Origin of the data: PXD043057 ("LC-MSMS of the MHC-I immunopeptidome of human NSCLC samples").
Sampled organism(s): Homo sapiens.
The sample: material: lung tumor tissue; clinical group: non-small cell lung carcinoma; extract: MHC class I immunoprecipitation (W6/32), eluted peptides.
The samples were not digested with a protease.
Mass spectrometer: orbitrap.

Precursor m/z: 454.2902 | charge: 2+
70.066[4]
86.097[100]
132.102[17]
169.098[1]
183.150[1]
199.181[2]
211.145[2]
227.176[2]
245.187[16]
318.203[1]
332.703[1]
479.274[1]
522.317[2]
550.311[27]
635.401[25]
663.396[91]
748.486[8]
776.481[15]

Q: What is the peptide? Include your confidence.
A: RPAGPALLL, very strong, 99%

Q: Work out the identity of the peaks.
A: 70.066 [immonium P]; 86.097 [immonium L/I]; 132.102 [y1+]; 169.098 [internal PA]; 227.176 [y2-H2O+]; 245.187 [y2+]; 479.274 [b5+]; 522.317 [a6+]; 550.311 [b6+]; 635.401 [a7+]; 663.396 [b7+]; 748.486 [a8+]; 776.481 [b8+]

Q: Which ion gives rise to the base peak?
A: The peak at m/z 86.097 is the ion immonium L/I, which here means the immonium ion of leucine or isoleucine.

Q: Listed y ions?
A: y1 and y2.

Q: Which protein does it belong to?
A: Tissue alpha-L-fucosidase (FUCA1, P04066), residues 9 to 17.

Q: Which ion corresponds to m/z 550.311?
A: The peak at m/z 550.311 is b6+: the first 6 residues (RPAGPA), charge 1+.